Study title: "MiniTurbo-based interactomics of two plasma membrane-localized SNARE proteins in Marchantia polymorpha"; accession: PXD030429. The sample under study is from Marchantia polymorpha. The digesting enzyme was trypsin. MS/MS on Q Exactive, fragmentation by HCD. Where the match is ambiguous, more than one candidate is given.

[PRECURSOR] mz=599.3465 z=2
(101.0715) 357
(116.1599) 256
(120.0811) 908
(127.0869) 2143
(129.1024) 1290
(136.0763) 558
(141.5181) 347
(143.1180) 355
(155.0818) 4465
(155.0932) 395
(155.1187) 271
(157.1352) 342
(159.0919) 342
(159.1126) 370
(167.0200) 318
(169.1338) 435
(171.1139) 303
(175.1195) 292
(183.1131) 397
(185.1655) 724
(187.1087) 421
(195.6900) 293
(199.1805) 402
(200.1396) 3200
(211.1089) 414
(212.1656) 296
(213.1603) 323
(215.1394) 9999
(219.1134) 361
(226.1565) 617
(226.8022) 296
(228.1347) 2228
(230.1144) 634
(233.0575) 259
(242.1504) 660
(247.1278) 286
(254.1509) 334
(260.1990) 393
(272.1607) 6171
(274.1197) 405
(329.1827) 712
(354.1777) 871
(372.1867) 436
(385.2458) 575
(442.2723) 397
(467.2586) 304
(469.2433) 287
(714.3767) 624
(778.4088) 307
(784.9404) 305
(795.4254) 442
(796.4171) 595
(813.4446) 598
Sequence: NIGSITQVIGPV - 99%
Modified residues: none
Chemical formula: C53H92N14O17
Calculated monoisotopic mass: 1196.6765 Da
Error: +1.6 ppm
Share of listed intensity explained: 75%
Cleavages seen: 6 of 11
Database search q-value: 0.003
Precursor neutral mass: 1196.678 Da
Cleavage: one end was not made by the enzyme
Assignments: 101.07 -> imm(Q) | 127.09 -> internal GP-CO | 143.12 -> internal IG-CO | 155.08 -> internal GP | 171.11 -> internal IG | 185.17 -> internal VI-CO | 200.14 -> a2 | 211.11 -> b2-NH3 | 213.16 -> internal VI | 215.14 -> y2 | 228.13 -> b2 | 230.11 -> internal TQ | 254.15 -> y3-H2O | 272.16 -> y3 | 329.18 -> internal TQV | 354.18 -> b4-H2O | 372.19 -> b4 | 385.25 -> y4 | 467.26 -> b5-H2O | 714.38 -> b7 | 795.43 -> b8-H2O | 796.42 -> b8-NH3 | 813.44 -> b8